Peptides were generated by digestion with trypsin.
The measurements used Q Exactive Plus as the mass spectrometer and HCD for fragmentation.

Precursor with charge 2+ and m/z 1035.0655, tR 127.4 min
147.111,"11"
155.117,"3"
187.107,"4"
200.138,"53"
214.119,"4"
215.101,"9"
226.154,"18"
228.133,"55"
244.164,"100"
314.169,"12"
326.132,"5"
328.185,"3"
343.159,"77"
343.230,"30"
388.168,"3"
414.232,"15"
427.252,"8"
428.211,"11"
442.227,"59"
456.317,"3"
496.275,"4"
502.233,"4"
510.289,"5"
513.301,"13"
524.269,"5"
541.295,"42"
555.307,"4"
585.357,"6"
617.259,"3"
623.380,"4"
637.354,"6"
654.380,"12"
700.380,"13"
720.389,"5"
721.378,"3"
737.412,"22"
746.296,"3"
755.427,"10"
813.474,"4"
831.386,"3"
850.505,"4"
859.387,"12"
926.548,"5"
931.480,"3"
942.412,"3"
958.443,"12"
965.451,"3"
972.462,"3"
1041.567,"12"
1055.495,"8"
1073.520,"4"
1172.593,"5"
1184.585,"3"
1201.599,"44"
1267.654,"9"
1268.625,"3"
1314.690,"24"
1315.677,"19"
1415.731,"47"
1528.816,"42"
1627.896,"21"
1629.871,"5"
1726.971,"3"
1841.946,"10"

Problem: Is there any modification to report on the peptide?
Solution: Yes, modified as follows: carbamidomethylation on C9.

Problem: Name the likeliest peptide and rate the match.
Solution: NIDVVLTIC(+57.02)DLLDEIVPK (confidence 0.99)

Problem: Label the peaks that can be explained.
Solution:
147.111: y1
244.164: y2
343.230: y3
456.317: y4
585.357: y5
700.380: y6
813.474: y7
926.548: y8
1041.567: y9
1201.599: y10
1314.690: y11
1415.731: y12
1528.816: y13
1627.896: y14
1726.971: y15
1841.946: y16
228.133: b2
343.159: b3
442.227: b4
541.295: b5
654.380: b6
755.427: b7
226.154: y2-18
1184.585: y10-17
326.132: b3-17
524.269: b5-17
637.354: b6-17
737.412: b7-18
850.505: b8-18
200.138: a2
414.232: a4
513.301: a5
187.107: int DV-28
215.101: int DV
314.169: int DVV
328.185: int IDV
427.252: int IDVV
502.233: int IC(+57.02)DL

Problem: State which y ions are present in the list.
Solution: y1, y2, y3, y4, y5, y6, y7, y8, y9, y10, y11, y12, y13, y14, y15 and y16.